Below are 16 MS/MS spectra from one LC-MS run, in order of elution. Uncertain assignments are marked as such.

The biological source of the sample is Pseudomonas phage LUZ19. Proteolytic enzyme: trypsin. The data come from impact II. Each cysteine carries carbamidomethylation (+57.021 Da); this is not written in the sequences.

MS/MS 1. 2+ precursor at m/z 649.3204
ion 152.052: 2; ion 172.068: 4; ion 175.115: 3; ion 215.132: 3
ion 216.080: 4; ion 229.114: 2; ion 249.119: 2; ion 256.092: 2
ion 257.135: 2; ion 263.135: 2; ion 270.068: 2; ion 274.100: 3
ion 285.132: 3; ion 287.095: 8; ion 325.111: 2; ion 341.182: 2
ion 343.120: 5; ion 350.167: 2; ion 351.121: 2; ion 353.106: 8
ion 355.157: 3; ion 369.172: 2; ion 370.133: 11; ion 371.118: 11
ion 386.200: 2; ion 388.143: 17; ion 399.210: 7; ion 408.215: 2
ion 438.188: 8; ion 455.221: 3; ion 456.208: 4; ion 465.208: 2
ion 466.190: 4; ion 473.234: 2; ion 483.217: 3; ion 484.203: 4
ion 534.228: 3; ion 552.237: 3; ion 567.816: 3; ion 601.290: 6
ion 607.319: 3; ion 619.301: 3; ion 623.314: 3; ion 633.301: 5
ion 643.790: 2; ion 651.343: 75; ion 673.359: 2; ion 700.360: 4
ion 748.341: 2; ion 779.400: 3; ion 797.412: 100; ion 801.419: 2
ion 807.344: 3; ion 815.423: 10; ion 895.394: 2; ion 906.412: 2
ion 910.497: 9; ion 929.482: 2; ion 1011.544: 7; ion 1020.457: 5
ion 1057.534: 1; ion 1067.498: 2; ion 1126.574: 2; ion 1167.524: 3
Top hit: unidentified

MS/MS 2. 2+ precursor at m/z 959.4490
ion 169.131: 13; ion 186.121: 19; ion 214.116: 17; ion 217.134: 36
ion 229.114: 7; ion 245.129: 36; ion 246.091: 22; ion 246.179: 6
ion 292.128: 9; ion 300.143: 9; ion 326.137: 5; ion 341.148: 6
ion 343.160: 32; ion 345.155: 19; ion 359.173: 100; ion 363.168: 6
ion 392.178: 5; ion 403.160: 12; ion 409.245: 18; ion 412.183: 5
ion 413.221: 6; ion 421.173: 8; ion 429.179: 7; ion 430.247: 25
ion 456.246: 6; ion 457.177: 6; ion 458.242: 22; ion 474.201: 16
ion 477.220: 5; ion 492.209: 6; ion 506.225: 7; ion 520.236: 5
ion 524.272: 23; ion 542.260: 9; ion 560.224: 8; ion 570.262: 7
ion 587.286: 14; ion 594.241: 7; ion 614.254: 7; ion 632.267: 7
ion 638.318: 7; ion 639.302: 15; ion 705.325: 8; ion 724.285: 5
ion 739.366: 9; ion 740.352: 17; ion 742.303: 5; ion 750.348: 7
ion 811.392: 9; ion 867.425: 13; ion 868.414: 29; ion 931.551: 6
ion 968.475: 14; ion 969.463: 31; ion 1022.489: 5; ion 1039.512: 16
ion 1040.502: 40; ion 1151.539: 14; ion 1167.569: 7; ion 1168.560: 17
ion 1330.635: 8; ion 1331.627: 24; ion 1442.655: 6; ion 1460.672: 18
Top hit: LMNVEYQATGATN[Deamidated]DYVK
Confidence in the match: high, 95%
Intensity explained: 70%
Order not shown by the fragments: L1-M2, V16-K17
Peak assignments: 217.134 (a2), 245.129 (b2), 246.091 (MN internal), 246.179 (y2), 292.128 (YQ internal), 343.160 (NVE internal), 359.173 (b3), 363.168 (YQA internal), 403.160 (EYQ-H2O internal), 409.245 (y3), 421.173 (EYQ internal), 430.247 (a4), 458.242 (b4), 474.201 (MNVE internal), 492.209 (EYQA internal), 506.225 (NVEY internal), 524.272 (y4), 570.262 (b5-NH3), 587.286 (b5), 639.302 (y5), 740.352 (y6), 750.348 (b6), 811.392 (y7), 868.414 (y8), 969.463 (y9), 1022.489 (y10-H2O), 1040.502 (y10), 1151.539 (y11-NH3), 1168.560 (y11), 1331.627 (y12), 1442.655 (y13-H2O), 1460.672 (y13)

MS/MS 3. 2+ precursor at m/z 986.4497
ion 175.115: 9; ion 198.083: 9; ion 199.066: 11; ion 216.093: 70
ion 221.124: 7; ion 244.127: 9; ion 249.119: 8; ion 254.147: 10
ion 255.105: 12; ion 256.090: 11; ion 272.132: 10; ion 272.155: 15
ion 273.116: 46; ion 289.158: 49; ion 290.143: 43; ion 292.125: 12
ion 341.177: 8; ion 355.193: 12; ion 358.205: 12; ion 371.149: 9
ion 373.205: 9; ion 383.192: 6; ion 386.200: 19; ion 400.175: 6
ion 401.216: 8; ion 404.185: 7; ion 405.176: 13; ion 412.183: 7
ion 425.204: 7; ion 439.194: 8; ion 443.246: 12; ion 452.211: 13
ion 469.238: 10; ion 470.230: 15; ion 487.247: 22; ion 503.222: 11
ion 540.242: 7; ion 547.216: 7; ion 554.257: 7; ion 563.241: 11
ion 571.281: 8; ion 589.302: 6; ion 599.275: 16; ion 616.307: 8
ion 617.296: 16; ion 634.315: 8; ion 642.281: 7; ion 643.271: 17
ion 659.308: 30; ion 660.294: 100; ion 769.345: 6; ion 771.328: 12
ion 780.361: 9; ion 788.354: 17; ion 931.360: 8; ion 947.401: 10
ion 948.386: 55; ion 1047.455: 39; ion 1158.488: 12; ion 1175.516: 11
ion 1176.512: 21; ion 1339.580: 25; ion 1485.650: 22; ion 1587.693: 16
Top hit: NTGLTFYQVCQPGTDN[Deamidated]R
Confidence in the match: moderate, 80%
Could also be: none of these, very low, 20%
Peak assignments: 255.105 (b3-H2O), 256.090 (b3-NH3), 273.116 (b3), 290.143 (y2), 373.205 (TGLT internal), 386.200 (b4), 405.176 (y3), 412.183 (TFY internal), 439.194 (FYQ internal), 469.238 (b5-H2O), 470.230 (b5-NH3), 487.247 (b5), 540.242 (TFYQ internal), 563.241 (y5), 616.307 (b6-H2O), 617.296 (b6-NH3), 634.315 (b6), 642.281 (y6-H2O), 643.271 (y6-NH3), 660.294 (y6), 771.328 (y7-NH3), 780.361 (b7-NH3), 788.354 (y7), 931.360 (y8-NH3), 948.386 (y8), 1047.455 (y9), 1158.488 (y10-NH3), 1175.516 (y10), 1485.650 (y12)

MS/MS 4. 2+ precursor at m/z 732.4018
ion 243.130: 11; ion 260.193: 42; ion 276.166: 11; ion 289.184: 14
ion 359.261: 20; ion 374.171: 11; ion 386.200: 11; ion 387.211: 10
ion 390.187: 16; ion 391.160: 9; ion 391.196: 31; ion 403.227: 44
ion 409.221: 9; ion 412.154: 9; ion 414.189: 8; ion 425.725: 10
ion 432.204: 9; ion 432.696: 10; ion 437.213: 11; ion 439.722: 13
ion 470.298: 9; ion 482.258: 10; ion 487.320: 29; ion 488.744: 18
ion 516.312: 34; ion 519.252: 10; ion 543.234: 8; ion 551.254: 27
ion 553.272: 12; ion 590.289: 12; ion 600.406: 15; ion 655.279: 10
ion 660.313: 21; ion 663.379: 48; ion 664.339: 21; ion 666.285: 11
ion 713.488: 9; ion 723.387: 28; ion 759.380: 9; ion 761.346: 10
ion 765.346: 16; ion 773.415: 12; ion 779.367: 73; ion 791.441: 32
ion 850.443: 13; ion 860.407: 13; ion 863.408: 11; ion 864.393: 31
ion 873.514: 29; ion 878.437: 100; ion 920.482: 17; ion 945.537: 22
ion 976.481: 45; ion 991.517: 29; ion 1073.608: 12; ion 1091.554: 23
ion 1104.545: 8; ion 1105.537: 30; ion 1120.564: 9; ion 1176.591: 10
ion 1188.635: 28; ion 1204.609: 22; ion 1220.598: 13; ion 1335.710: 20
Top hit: not identified

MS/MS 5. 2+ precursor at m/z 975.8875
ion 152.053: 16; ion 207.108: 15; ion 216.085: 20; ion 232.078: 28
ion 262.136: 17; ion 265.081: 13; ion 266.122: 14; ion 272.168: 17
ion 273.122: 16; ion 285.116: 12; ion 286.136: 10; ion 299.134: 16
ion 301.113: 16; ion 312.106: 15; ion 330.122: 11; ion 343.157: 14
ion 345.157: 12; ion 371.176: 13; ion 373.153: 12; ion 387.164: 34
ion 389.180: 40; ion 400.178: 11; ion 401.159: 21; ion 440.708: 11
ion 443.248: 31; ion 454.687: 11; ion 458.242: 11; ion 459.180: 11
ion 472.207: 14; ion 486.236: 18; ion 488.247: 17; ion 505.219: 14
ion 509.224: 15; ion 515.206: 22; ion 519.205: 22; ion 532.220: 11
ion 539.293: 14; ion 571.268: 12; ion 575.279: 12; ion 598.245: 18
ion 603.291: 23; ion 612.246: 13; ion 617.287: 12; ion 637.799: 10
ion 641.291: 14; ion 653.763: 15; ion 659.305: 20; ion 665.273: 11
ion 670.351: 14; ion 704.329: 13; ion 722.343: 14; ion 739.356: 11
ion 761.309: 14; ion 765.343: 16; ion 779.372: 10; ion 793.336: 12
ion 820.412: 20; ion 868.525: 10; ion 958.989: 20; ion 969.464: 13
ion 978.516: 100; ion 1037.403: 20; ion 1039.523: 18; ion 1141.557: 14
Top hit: HQFDHQDEWTQSFDM
Confidence in the match: moderate, 80%
Could also be: none of these, very low, 20%
Peak assignments: 265.081 (y2), 266.122 (b2), 454.687 (b7++), 519.205 (b8++), 612.246 (b9++), 653.763 (b10-H2O++), 665.273 (b5), 761.309 (b12-H2O++), 765.343 (a6), 793.336 (b6), 1037.403 (b8)

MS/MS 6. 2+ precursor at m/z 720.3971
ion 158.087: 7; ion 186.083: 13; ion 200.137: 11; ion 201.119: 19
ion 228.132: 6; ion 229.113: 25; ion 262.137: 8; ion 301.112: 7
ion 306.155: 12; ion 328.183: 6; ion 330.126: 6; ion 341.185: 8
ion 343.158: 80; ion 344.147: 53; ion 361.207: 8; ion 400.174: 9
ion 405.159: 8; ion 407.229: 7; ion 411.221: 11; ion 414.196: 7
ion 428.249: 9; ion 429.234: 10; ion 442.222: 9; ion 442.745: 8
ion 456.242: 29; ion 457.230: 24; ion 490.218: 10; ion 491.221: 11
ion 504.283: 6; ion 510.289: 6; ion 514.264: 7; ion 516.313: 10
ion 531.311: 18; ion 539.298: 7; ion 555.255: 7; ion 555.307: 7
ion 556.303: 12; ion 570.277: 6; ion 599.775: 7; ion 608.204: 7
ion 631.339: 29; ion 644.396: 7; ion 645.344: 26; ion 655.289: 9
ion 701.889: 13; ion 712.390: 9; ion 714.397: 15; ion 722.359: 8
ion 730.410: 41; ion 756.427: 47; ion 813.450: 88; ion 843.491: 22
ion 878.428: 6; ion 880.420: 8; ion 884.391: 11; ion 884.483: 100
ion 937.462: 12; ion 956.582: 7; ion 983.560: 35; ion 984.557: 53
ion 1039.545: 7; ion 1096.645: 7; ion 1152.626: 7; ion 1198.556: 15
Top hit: DLNIVAGPGVTINR selected as M+1
Confidence in the match: low, 40%
Could also be: DLN[Deamidated]IVAGPGVTINR, very low, 30%; none of these, very low, 30%
A deamidated peptide is hard to tell from a heavier isotope of the unmodified one.
Peak assignments under the best match: 201.119 (a2), 228.132 (VAG internal), 229.113 (b2), 343.158 (b3), 407.229 (y8++), 428.249 (a4), 442.745 (y9++), 456.242 (b4), 555.307 (b5), 756.427 (y7), 813.450 (y8), 884.483 (y9), 983.560 (y10), 984.557 (y10 isotope), 1096.645 (y11)

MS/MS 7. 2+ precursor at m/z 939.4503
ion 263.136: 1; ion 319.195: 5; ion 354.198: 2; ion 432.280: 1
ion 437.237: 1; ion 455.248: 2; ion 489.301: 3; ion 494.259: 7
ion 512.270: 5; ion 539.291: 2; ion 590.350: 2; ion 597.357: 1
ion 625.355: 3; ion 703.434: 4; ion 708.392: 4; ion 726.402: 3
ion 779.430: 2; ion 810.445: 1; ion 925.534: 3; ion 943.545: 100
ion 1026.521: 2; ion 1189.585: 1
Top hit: MAGEAEEAVDSNVLAKPF
Confidence in the match: low, 45%
Could also be: none of these, low, 55%
Peak assignments: 263.136 (y2)

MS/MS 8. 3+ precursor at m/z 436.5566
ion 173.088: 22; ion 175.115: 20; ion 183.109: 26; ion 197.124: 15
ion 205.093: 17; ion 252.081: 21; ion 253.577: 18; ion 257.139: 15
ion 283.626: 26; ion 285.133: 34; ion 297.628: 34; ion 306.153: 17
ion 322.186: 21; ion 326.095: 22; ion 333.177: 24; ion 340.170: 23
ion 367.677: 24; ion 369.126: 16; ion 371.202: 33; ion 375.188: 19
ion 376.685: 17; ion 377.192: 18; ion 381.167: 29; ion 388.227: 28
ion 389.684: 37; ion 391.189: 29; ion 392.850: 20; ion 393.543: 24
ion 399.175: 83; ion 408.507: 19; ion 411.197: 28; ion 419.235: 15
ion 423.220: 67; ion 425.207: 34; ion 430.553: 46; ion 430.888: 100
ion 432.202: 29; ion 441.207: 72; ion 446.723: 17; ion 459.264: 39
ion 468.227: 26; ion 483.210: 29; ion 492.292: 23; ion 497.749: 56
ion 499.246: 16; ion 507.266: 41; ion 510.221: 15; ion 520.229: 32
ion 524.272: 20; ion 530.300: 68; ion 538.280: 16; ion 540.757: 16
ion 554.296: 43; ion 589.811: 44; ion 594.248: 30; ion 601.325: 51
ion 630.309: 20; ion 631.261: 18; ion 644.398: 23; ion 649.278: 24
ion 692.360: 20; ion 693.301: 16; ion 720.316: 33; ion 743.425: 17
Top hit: EALLEIAAANVR, carrying a calcium ion in place of two protons (+37.947 Da) at an undetermined site
Confidence in the match: high, 90%
Peak assignments: 173.088 (a2), 175.115 (y1), 257.139 (y5-NH3++), 371.202 (y3-NH3), 388.227 (y3), 393.543 (y11+++), 430.553 (prec-H2O+++), 432.202 (y8-H2O++), 441.207 (y8++), 459.264 (y4), 497.749 (y9++), 530.300 (y5), 554.296 (y10++), 589.811 (y11++)

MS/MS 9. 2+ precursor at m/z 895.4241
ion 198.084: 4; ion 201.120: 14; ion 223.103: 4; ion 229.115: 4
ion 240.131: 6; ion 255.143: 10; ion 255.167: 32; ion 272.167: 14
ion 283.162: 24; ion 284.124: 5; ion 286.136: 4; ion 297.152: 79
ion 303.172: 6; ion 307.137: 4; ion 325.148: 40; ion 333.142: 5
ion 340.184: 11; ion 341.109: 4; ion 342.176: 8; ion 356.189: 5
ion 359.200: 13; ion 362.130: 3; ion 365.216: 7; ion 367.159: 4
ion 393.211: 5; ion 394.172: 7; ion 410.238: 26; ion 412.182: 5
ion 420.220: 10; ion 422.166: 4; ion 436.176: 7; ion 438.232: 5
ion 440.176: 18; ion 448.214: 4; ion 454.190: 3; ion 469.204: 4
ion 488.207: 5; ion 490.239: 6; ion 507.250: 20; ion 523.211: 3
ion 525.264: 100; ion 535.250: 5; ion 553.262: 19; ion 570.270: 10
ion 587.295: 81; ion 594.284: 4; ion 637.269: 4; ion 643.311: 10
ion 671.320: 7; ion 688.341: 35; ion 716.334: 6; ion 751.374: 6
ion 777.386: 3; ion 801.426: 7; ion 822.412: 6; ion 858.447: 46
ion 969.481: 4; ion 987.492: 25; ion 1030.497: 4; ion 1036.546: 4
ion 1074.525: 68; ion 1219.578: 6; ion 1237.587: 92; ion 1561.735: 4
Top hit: DLGD[Dehydrated]AVYSEGLTPMSPR
Confidence in the match: high, 85%
Could also be: none of these, very low, 15%
Intensity explained: 64%
Order not shown by the fragments: D1-L2, D4-A5, P16-R17
Peak assignments: 201.120 (a2), 229.115 (b2), 255.143 (y2-NH3), 272.167 (y2), 286.136 (b3), 325.148 (GD[Dehydrated]AV internal), 342.176 (y3-NH3), 359.200 (y3), 436.176 (b5-H2O), 454.190 (b5), 490.239 (y4), 525.264 (a6), 535.250 (b6-H2O), 553.262 (b6), 570.270 (y5-NH3), 587.295 (y5), 671.320 (y6-NH3), 688.341 (y6), 716.334 (b7), 801.426 (y7), 858.447 (y8), 969.481 (y9-H2O), 987.492 (y9), 1074.525 (y10), 1219.578 (y11-H2O), 1237.587 (y11), 1561.735 (y15)

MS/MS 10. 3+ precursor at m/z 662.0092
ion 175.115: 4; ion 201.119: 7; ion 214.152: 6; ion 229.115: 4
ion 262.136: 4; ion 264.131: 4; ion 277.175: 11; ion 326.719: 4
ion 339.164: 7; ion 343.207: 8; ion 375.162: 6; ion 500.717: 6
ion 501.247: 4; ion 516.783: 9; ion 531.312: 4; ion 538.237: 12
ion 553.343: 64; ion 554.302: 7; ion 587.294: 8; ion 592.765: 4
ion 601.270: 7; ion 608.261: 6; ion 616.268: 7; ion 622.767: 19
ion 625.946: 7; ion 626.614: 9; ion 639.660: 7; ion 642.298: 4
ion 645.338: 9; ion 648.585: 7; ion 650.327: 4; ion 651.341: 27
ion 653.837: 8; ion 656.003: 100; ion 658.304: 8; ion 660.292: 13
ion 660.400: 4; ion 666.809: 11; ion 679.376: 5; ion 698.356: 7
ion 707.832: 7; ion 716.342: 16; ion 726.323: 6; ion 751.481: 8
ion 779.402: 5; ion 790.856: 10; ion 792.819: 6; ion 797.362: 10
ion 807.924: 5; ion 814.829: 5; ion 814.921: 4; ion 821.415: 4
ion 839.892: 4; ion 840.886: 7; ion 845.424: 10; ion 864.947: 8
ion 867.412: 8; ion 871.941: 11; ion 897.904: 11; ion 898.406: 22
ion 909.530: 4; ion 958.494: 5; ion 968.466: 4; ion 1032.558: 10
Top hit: QLNAGEPLVDSAVVPLPAR with a calcium ion in place of two protons (+37.947 Da); the site is not settled
Confidence in the match: low, 40%
Could also be: none of these, low, 60%
Peak assignments: 214.152 (a2), 277.175 (y5++), 339.164 (b3-NH3), 343.207 (y3), 553.343 (y5), 656.003 (prec-H2O+++), 751.481 (y7), 779.402 (y15++), 814.921 (y16++), 871.941 (y17++)

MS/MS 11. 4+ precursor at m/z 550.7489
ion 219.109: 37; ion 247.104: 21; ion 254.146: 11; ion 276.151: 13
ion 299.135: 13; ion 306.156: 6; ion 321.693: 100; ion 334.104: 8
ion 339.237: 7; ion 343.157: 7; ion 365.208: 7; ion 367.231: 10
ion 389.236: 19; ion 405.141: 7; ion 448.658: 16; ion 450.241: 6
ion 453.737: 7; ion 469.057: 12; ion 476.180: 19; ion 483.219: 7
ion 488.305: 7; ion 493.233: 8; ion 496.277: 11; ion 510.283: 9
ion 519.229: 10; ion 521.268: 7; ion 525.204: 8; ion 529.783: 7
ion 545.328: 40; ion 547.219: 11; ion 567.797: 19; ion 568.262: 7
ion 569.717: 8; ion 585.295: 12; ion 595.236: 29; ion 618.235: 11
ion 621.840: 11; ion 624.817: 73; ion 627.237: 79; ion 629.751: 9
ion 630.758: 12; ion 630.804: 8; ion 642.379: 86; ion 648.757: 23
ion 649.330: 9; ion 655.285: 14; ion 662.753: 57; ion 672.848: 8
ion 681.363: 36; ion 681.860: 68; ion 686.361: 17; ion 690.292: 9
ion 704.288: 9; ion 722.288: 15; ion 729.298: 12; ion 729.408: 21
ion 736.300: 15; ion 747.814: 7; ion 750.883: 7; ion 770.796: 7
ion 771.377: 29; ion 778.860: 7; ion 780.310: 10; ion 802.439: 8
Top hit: AAAM[Oxidation]DAPVDLEDAFSPGVLEK plus a calcium ion in place of two protons (+37.947 Da), site not determined
Confidence in the match: low, 40%
Could also be: none of these, low, 60%
Peak assignments: 254.146 (PGV internal), 276.151 (y2), 321.693 (y6++), 334.104 (AM[Oxidation]D internal), 365.208 (y7++), 367.231 (PGVL internal), 389.236 (y3), 405.141 (AAM[Oxidation]D internal), 476.180 (b5), 483.219 (b6-CH4SO), 488.305 (y4), 496.277 (PGVLE internal), 545.328 (y5), 547.219 (b6), 642.379 (y6), 729.408 (y7), 778.860 (y14++)

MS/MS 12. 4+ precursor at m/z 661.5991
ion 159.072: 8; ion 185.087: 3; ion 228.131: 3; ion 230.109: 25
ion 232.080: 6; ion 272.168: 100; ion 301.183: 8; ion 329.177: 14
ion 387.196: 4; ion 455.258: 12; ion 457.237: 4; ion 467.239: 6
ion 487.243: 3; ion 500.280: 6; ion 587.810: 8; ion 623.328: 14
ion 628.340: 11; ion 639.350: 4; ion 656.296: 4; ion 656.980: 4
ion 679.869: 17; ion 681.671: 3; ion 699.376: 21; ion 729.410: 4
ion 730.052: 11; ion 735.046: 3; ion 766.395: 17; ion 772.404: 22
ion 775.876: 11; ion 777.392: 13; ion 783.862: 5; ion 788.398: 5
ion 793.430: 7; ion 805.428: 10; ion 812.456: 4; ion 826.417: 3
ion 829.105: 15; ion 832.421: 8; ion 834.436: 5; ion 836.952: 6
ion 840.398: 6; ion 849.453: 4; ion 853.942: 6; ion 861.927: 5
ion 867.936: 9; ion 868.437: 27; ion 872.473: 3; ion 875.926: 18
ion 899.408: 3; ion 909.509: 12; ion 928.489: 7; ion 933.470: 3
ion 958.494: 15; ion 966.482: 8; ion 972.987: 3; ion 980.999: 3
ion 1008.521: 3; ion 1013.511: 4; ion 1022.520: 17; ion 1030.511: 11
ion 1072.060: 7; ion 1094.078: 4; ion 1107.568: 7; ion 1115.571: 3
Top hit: no reliable match

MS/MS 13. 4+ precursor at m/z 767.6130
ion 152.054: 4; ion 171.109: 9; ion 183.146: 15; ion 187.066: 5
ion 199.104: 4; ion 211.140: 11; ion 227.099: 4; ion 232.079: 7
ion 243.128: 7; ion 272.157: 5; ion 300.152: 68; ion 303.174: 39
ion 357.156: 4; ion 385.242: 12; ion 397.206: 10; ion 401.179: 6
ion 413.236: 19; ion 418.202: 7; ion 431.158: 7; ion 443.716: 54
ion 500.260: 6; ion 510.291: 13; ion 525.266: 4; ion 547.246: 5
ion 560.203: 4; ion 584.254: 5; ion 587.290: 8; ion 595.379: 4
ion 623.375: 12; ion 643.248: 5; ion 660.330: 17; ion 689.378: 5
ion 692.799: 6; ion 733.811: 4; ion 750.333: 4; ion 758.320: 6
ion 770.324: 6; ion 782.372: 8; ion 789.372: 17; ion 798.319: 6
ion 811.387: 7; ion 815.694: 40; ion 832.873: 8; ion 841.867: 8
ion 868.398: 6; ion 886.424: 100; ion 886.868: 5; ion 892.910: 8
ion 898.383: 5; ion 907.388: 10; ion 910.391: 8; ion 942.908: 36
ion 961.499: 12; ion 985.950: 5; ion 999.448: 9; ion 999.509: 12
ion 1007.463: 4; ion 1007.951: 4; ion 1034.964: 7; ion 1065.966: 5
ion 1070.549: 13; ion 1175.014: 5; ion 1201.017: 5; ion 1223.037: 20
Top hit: unknown

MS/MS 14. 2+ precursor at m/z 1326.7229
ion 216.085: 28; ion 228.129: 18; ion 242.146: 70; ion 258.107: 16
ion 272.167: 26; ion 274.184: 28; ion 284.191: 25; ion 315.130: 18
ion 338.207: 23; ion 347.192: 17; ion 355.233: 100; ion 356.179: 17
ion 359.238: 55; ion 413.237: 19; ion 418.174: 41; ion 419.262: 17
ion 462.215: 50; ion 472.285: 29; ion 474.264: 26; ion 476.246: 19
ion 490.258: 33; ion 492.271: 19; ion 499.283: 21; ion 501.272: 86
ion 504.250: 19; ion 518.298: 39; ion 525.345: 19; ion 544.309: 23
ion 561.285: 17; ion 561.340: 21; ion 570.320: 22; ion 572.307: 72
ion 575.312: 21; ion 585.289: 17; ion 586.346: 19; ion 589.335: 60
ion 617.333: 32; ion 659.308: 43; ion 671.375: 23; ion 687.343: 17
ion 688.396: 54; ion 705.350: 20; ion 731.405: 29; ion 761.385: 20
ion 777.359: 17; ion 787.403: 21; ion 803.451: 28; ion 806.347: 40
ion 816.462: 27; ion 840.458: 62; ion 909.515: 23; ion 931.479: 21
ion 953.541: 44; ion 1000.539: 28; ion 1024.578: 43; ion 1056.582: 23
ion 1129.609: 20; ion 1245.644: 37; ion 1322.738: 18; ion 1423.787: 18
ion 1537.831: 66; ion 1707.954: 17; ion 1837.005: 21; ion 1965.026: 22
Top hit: QLLYAVQEGINTANLALD[Dehydrated]GVLDAIR
Confidence in the match: high, 85%
Could also be: none of these, very low, 15%
Intensity explained: 53%
Order not shown by the fragments: Q1-L2, G9-I10, A13-L15, D18-L21, A23-R25
Peak assignments: 242.146 (b2), 258.107 (QE internal), 315.130 (QEG internal), 338.207 (b3-NH3), 355.233 (b3), 359.238 (y3), 413.237 (LDAI internal), 474.264 (y4), 501.272 (b4-NH3), 518.298 (b4), 561.340 (a5), 570.320 (y5-NH3), 572.307 (b5-NH3), 589.335 (b5), 671.375 (b6-NH3), 688.396 (b6), 816.462 (b7), 840.458 (y8), 953.541 (y9), 1024.578 (y10), 1322.738 (y13), 1423.787 (y14), 1537.831 (y15), 1707.954 (y17), 1837.005 (y18), 1965.026 (y19)

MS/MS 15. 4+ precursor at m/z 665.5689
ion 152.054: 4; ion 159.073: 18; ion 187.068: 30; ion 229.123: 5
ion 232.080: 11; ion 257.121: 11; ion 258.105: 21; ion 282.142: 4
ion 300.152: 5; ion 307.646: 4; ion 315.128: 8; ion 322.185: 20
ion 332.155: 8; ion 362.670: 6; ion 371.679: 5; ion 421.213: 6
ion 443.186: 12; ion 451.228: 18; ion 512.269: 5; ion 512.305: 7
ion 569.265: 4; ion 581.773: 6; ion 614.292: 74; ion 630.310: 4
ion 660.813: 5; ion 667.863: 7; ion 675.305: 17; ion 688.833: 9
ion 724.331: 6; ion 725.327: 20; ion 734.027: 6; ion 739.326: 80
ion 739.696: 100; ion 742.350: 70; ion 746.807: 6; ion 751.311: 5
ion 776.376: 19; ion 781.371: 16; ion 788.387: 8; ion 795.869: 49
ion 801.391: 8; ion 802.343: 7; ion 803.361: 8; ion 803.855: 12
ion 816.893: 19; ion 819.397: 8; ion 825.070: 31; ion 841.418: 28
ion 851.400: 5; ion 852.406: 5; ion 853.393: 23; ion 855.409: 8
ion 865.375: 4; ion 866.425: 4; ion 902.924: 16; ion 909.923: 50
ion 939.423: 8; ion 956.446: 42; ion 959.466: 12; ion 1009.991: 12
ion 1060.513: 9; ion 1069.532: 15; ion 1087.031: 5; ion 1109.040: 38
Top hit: DAAGQPTTLVVAADEILDVQYEFR with a potassium ion in place of a proton (+37.956 Da); the site is not settled
Confidence in the match: high, 90%
Peak assignments: 159.073 (a2), 187.068 (b2), 257.121 (AGQ internal), 258.105 (b3), 282.142 (PTT-H2O internal), 300.152 (PTT internal), 307.646 (y4++), 315.128 (b4), 322.185 (y2), 362.670 (y5-H2O++), 371.679 (y5++), 421.213 (y6++), 443.186 (b5), 451.228 (y3), 512.305 (PTTLV internal), 614.292 (y4), 675.305 (y10++), 724.331 (b8-H2O), 725.327 (y5-NH3), 742.350 (y5), 803.855 (y13++), 841.418 (y6), 853.393 (y14++), 855.409 (b9), 902.924 (y15++), 939.423 (y7-NH3), 956.446 (y7), 959.466 (y16++), 1009.991 (y17++), 1060.513 (y18++), 1069.532 (y8), 1109.040 (y19++)

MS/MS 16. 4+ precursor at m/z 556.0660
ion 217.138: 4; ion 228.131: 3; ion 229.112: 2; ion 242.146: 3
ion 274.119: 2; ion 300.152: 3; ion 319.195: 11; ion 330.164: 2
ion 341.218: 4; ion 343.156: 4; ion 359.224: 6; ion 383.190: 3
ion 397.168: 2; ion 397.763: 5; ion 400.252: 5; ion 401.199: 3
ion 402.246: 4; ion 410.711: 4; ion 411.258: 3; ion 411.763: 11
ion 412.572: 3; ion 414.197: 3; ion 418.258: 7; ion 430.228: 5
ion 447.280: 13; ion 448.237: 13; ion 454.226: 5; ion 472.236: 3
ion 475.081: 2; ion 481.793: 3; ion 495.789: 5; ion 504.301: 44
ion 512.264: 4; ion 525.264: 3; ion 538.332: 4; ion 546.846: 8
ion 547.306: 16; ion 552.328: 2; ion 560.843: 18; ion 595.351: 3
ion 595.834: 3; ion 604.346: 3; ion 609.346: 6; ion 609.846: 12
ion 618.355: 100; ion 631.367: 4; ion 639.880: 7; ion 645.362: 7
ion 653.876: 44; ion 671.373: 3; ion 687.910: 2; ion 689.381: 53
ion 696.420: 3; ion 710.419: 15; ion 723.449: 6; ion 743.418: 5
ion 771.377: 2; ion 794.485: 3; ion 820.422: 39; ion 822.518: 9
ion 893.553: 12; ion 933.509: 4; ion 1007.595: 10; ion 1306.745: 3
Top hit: unidentified